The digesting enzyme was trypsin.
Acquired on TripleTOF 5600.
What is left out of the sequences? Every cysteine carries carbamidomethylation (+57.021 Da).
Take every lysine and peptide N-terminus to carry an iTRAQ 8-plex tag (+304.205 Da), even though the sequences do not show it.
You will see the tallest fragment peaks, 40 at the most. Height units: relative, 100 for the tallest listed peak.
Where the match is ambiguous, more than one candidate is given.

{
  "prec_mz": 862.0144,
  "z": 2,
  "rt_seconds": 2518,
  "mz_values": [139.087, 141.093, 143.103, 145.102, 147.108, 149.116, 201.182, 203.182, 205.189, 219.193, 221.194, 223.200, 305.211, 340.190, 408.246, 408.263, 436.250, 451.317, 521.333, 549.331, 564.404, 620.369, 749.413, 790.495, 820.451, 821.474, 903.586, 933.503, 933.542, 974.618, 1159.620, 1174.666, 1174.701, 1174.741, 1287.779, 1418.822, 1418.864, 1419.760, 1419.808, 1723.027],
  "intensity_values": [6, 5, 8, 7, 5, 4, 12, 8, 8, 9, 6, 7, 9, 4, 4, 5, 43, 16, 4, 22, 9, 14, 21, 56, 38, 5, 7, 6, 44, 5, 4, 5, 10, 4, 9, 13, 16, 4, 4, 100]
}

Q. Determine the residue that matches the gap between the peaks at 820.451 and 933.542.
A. Between the peaks lies a gap of 113.091, matching leucine or isoleucine (L/I), for which the residue mass is 113.084.

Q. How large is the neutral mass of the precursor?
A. Neutral mass = 2 × (m/z − 1.00728) = 1722.014 Da.

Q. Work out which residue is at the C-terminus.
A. Lysine [K].

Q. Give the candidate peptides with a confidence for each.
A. MIAEALPELK
P(correct): 99%
Alternatives: none

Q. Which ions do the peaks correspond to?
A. 305.211 is cleaved tag, 408.263 is a1, 436.250 is b1, 451.317 is y1, 521.333 is a2, 549.331 is b2, 564.404 is y2, 620.369 is b3, 749.413 is b4, 790.495 is y4, 820.451 is b5, 903.586 is y5, 933.542 is b6, 974.618 is y6, 1159.620 is b8, 1174.701 is y8, 1287.779 is y9, 1723.027 is precursor

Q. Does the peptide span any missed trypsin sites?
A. None were missed.

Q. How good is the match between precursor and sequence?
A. Compared with the calculated m/z (862.0178), the error amounts to -4.0 ppm.

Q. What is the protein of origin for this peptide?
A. Malate dehydrogenase, mitochondrial (MDH2, K0J107), residues 315 to 324.